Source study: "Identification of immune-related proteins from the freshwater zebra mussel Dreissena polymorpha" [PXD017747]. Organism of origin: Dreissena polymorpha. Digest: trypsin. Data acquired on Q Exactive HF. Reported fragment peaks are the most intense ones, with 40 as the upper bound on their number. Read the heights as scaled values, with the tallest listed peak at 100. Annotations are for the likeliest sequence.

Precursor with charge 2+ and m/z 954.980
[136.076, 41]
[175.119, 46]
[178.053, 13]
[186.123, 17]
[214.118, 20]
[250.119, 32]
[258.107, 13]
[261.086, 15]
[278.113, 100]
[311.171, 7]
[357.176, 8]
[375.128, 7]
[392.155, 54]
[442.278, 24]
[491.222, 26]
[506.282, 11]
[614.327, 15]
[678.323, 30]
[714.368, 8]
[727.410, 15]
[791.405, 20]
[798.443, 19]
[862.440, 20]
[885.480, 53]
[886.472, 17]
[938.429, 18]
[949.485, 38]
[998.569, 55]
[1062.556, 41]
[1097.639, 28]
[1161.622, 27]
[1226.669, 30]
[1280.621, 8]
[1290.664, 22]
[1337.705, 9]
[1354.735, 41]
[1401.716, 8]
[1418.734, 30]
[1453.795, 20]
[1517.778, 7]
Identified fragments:
mz,ion
136.08,Y immonium
175.12,y1
186.12,internal NV-CO
214.12,internal NV
250.12,a2
258.11,internal QE
261.09,b2-NH3
278.11,b2
357.18,internal VQE
375.13,b3-NH3
392.16,b3
442.28,y4-CH4SO
491.22,b4
506.28,y4
614.33,y6-CH4SO
678.32,y6
727.41,y7-CH4SO
791.41,y7
798.44,y8-CH4SO
862.44,y8
885.48,y9-CH4SO
949.49,y9
1062.56,y10
1161.62,y11
1226.67,y12-CH4SO
1290.66,y12
1354.74,y13-CH4SO
1401.72,y13-NH3
1418.73,y13
1453.80,y14-CH4SO
1517.78,y14
First choice: NYNVQEVLSALGDM[Oxidation]AIR - almost certain
Modified residues: oxidation on M14 | Elemental formula: C81H133N23O28S | Calculated mass: 1907.9411 Da | Backbone bonds with an ion: 12 of 16 | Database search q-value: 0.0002